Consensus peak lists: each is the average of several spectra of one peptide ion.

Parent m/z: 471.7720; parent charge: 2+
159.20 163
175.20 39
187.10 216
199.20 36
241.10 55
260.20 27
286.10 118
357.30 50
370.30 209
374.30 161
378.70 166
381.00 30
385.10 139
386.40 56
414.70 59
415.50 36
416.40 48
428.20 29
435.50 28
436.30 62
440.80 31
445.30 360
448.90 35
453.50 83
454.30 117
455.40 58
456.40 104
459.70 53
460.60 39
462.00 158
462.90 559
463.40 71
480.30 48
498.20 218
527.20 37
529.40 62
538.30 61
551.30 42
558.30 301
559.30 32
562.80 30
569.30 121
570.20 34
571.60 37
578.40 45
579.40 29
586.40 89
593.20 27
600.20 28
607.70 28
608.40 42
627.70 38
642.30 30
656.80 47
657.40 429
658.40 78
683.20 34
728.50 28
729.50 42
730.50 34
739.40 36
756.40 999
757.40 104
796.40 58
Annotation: {"a2": 159.20, "b2": 187.10, "b3": 286.10, "y3-NH3": 357.30, "y3": 374.30, "y7++": 378.70, "y4": 445.30, "precursor-H2O++": 462.90, "b5-H2O": 480.30, "b5": 498.20, "b6-H2O": 551.30, "b6": 569.30, "b6 iso1": 570.20, "y6": 657.40, "y6 iso1": 658.40, "y7-NH3": 739.40, "y7": 756.40, "y7 iso1": 757.40, "b8": 796.40}
Candidate sequences: {"SVVDPAARK": "high, 90%", "SVVPDAARK": "very low, 10%"}
Explained intensity: 59% | Residues the ladder does not order: S1-V2, D4-P5, A7-R8

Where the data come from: The analysed material came from Rattus norvegicus. The technique used to fragment the peptides was CID. Fragment tolerance: 0.5 m/z.